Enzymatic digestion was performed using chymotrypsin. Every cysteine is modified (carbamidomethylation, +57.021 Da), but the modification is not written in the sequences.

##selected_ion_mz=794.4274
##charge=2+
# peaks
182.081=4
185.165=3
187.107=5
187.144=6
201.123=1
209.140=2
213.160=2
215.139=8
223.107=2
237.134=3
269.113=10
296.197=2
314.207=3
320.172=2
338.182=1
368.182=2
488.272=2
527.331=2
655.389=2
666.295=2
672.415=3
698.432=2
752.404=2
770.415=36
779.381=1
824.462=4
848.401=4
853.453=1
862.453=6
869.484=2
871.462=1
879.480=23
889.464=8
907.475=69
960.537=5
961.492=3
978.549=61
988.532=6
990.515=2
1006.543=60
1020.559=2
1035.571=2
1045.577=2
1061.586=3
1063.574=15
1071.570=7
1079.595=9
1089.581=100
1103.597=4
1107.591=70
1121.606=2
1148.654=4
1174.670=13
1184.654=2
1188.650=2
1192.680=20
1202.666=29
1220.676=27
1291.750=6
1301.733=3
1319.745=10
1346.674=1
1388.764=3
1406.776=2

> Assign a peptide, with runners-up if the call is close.
KIERAGDHVTIVSY 99%

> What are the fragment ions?
182.081 y1, 269.113 y2, 368.182 y3, 1346.674 y12, 527.331 b4, 655.389 b6, 770.415 b7, 907.475 b8, 1006.543 b9, 1107.591 b10, 1220.676 b11, 1319.745 b12, 1406.776 b13, 752.404 b7-H2O, 889.464 b8-H2O, 988.532 b9-H2O, 1089.581 b10-H2O, 1202.666 b11-H2O, 1301.733 b12-H2O, 1388.764 b13-H2O, 879.480 a8, 978.549 a9, 1079.595 a10, 1192.680 a11, 1291.750 a12, 185.165 internal-IV-CO, 187.107 internal-VS, 187.144 internal-TI-CO, 201.123 internal-VT, 209.140 internal-HV-CO, 213.160 internal-IV, 215.139 internal-TI, 237.134 internal-HV, 296.197 internal-VTI-H2O, 314.207 internal-VTI, 320.172 internal-HVT-H2O, 338.182 internal-HVT

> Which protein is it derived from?
Pyruvate dehydrogenase E1 component subunit beta, mitochondrial (pdhb-1, O44451), residues 221 to 234.

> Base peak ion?
That's b10-H2O at m/z 1089.581, in other words the first 10 residues (KIERAGDHVT), charge 1+ after loss of water.

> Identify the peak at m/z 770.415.
m/z: 770.415 | Ion: b7 | Description: the first 7 residues (KIERAGD), charge 1+